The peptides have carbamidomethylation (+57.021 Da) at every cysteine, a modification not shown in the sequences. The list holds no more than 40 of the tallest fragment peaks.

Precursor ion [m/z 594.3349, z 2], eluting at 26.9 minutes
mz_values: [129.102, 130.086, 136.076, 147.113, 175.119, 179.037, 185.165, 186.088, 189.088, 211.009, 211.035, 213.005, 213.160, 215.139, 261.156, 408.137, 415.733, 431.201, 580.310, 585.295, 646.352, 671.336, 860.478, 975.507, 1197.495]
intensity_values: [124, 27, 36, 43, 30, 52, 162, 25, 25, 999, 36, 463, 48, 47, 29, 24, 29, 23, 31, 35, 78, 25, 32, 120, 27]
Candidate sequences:
* IVDTIANSLNK	99%
Bonds covered: 5 of 10 | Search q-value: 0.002 | Measured neutral mass: 1186.655 Da | Order taken from the database: I1-V2, T4-I5, A6-L9
Ion assignments:
129.102  y1-H2O
130.086  y1-NH3
147.113  y1
185.165  a2
213.160  b2
261.156  y2
646.352  y6
860.478  y8
975.507  y9

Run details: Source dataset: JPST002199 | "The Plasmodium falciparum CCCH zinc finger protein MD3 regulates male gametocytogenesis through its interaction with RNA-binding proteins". Conditions of this sample: organism: Plasmodium falciparum. The peptides come from proteins digested with trypsin. The data were collected using HCD fragmentation.